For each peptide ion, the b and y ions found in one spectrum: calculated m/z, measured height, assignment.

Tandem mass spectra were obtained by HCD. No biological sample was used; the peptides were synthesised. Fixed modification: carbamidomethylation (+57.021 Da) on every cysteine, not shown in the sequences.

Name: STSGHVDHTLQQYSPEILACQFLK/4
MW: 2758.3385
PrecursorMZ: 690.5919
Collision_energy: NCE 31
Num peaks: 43
147.113 25 y1
189.087 4 b2
204.136 2 y3++
260.197 9 y2
268.166 2 y4++
348.181 4 y5++
383.699 5 y6++
407.265 13 y3
440.241 9 y7++
461.704 6 b9++
470.199 4 b5
496.784 1 y8++
514.571 2 b14+++
518.246 5 b10++
535.324 10 y4
561.305 2 y9++
569.268 5 b6
582.276 27 b11++
609.831 7 y10++
627.631 2 b17+++
646.305 67 b12++
665.325 1 b18+++
684.295 4 b7
695.354 52 y5
727.837 32 b13++
766.392 100 y6
771.353 61 b14++
819.879 5 b15++
821.354 6 b8
879.476 57 y7
884.400 58 b16++
922.401 5 b9
940.942 14 b17++
992.560 16 y8
997.484 5 b18++
1033.003 2 b19++
1035.485 9 b10
1121.602 5 y9
1163.544 14 b11
1218.655 8 y10
1291.603 7 b12
1454.666 8 b13
1541.698 7 b14

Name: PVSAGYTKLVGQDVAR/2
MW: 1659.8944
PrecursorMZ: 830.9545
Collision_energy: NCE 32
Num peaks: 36
175.119 16 y1
197.128 25 b2
246.156 4 y2
284.160 29 b3
345.224 33 y3
355.198 11 b4
412.219 10 b5
460.251 7 y4
493.293 4 y9++
543.817 4 y10++
575.282 14 b6
588.310 6 y5
625.349 3 y11++
645.331 66 y6
653.859 12 y12++
658.846 1 b13++
676.330 7 b7
689.378 16 y13++
732.894 100 y14++
744.400 51 y7
782.428 24 y15++
804.425 12 b8
857.484 62 y8
917.509 14 b9
985.579 36 y9
1016.578 15 b10
1073.599 1 b11
1086.627 51 y10
1201.658 1 b12
1249.690 18 y11
1306.711 36 y12
1316.684 6 b13
1377.749 11 y13
1464.781 24 y14
1486.790 1 b15
1563.849 3 y15

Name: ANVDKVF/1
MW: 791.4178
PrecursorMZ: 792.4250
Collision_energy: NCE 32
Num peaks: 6
186.087 100 b2
285.156 36 b3
393.250 21 y3
400.183 57 b4
528.278 19 b5
627.346 97 b6

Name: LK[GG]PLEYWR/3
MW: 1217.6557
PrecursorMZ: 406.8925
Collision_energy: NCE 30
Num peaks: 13
175.119 27 y1
262.634 9 y3++
356.229 12 b2
361.198 51 y2
432.224 24 y6++
453.282 11 b3
524.262 100 y3
553.293 3 y7++
566.366 15 b4
653.304 70 y4
695.409 6 b5
766.388 34 y5
863.441 21 y6

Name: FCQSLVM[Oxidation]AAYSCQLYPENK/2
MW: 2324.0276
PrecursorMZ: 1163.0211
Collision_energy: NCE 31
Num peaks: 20
261.156 20 y2
308.106 14 b2
390.198 4 y3
436.165 9 b3
487.251 100 y4
523.197 7 b4
636.281 5 b5
650.314 22 y5
735.349 5 b6
763.398 6 y6
891.457 1 y7
953.422 2 b8
1024.459 4 b9
1051.488 3 y8
1138.520 9 y9
1187.522 2 b10
1301.583 9 y10
1372.620 6 y11
1443.657 5 y12
1590.693 4 y13

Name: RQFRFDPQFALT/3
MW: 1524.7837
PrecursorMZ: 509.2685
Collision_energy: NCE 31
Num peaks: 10
120.066 24 y1
233.150 7 y2
425.720 100 b6++
474.246 3 b7++
538.275 57 b8++
611.809 52 b9++
647.328 71 b10++
703.870 13 b11++
791.393 1 y7
850.432 11 b6

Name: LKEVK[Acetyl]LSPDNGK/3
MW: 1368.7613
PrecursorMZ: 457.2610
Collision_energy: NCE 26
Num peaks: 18
147.113 6 y1
242.186 5 b2
265.632 24 y5++
309.148 11 y6++
318.177 11 y3
320.705 23 b5++
371.229 8 b3
377.247 5 b6++
420.763 14 b7++
433.204 8 y4
450.743 5 y8++
470.297 8 b4
530.257 100 y5
617.289 50 y6
640.403 35 b5
730.373 18 y7
753.487 13 b6
840.519 2 b7